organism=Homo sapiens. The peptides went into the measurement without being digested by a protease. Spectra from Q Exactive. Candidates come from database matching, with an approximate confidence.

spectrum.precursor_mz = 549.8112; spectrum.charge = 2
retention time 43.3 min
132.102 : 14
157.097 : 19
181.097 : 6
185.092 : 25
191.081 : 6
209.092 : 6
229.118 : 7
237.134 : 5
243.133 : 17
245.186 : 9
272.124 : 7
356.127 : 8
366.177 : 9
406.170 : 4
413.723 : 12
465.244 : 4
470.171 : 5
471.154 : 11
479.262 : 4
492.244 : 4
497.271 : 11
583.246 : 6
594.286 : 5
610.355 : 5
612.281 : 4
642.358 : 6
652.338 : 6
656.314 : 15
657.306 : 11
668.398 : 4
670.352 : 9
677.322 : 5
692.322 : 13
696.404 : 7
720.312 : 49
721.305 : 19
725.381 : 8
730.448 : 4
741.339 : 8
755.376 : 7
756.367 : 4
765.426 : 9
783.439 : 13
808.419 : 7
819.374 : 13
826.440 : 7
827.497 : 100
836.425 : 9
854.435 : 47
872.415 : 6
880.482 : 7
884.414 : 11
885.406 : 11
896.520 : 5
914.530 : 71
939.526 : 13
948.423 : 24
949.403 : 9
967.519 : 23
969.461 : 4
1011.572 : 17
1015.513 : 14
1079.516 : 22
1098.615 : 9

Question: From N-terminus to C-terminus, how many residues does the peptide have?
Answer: It contains 10 residues.

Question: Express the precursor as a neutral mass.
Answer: M = (m/z − 1.00728) × 2 = 1097.608 Da.

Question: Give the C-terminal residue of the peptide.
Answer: Leucine or isoleucine, i.e. L/I.

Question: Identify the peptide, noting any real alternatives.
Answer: SPSPERSLLL [99%]

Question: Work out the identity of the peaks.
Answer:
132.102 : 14 y(1)
157.097 : 19 a(2)
181.097 : 6 ?
185.092 : 25 b(2)
191.081 : 6 ?
209.092 : 6 ?
229.118 : 7 ?
237.134 : 5 ?
243.133 : 17 ?
245.186 : 9 y(2)
272.124 : 7 b(3)
356.127 : 8 ?
366.177 : 9 ?
406.170 : 4 ?
413.723 : 12 ?
465.244 : 4 ?
470.171 : 5 ?
471.154 : 11 ?
479.262 : 4 ?
492.244 : 4 ?
497.271 : 11 ?
583.246 : 6 ?
594.286 : 5 ?
610.355 : 5 ?
612.281 : 4 ?
642.358 : 6 ?
652.338 : 6 ?
656.314 : 15 ?
657.306 : 11 ?
668.398 : 4 ?
670.352 : 9 ?
677.322 : 5 ?
692.322 : 13 ?
696.404 : 7 internal PERSLL
720.312 : 49 ?
721.305 : 19 ?
725.381 : 8 ?
730.448 : 4 y(6)
741.339 : 8 ?
755.376 : 7 ?
756.367 : 4 ?
765.426 : 9 ?
783.439 : 13 ?
808.419 : 7 ?
819.374 : 13 ?
826.440 : 7 a(8)
827.497 : 100 y(7)
836.425 : 9 b(8)-H2O
854.435 : 47 b(8)
872.415 : 6 ?
880.482 : 7 ?
884.414 : 11 ?
885.406 : 11 ?
896.520 : 5 y(8)-H2O
914.530 : 71 y(8)
939.526 : 13 a(9)
948.423 : 24 ?
949.403 : 9 ?
967.519 : 23 b(9)
969.461 : 4 ?
1011.572 : 17 ?
1015.513 : 14 ?
1079.516 : 22 ?
1098.615 : 9 parent